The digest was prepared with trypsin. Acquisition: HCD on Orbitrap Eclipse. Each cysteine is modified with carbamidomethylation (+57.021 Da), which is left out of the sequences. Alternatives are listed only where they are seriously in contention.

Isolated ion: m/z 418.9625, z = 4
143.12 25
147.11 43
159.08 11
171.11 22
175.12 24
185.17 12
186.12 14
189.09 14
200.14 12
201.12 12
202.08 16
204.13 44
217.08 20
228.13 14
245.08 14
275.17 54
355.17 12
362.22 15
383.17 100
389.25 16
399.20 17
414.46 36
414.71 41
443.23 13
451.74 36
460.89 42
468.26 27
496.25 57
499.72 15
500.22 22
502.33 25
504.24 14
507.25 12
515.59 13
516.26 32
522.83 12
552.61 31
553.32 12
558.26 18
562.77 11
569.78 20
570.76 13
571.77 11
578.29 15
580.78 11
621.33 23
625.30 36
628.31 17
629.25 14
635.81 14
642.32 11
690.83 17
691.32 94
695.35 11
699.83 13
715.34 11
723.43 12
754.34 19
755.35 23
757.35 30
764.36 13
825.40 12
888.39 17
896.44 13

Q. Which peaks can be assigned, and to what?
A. 147.11 = y1 +K, 204.13 = y2 +G, 275.17 = y3 +A, 451.74 = y8(2+), 516.26 = y9(2+) +E, 580.78 = y10(2+) +E, 515.59 = y13(3+) +DRL, 642.32 = b5, 578.29 = b9(2+), 699.83 = b11(2+) +QD, 186.12 = y2-18, 443.23 = y8-17(2+), 507.25 = y9-18(2+), 571.77 = y10-18(2+), 383.17 = b3-17, 496.25 = b4-17, 625.30 = b5-17, 754.34 = b6-17, 569.78 = b9-17(2+), 690.83 = b11-18(2+), 691.32 = b11-17(2+), 755.35 = b13-17(2+), 414.46 = precursor-18(4+), 414.71 = precursor-17(4+)

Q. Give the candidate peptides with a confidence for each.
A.
1) QDRLEELRDQDAGK | firm, 99%
Another precursor seems to contribute: VAASNIVQMKDDHDK (4+, m/z 418.46): 171.11 = b2, 399.20 = y3, 629.25 = y5, 757.35 = y6, 888.39 = y7